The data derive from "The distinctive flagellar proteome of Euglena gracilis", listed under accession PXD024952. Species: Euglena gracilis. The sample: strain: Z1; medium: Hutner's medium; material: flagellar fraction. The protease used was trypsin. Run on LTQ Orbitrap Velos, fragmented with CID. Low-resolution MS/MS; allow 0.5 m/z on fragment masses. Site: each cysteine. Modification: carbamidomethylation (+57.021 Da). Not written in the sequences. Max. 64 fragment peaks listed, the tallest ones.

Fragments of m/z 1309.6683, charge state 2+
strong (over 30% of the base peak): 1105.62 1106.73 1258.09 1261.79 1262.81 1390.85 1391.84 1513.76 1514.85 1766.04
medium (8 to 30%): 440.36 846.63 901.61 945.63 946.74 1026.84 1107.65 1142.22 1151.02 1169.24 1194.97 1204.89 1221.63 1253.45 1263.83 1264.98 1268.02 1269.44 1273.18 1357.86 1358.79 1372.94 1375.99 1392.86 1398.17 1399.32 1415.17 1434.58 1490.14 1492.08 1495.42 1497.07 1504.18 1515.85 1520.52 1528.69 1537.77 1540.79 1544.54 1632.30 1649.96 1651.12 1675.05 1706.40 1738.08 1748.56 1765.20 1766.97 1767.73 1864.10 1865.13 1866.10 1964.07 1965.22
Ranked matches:
1. VTDGALVVVDCVEGVCVQTETVLR - 0.90
Mass error: +4.9 ppm
Share of listed intensity explained: 33%
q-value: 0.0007
Precursor neutral mass: 2617.322 Da
Matched peaks:
| m/z | ion |
|---|---|
| 846.63 | y7 |
| 945.63 | y8 |
| 1105.62 | y9 |
| 1204.89 | y10 |
| 1261.79 | y11 |
| 1390.85 | y12 |
| 1490.14 | y13 |
| 1649.96 | y14 |
| 1765.20 | y15 |
| 1864.10 | y16 |
| 1357.86 | b13 |
| 1513.76 | b15 |
| 1262.81 | y11 13C |
| 1358.79 | b13 13C |
| 1391.84 | y12 13C |
| 1651.12 | y14 13C |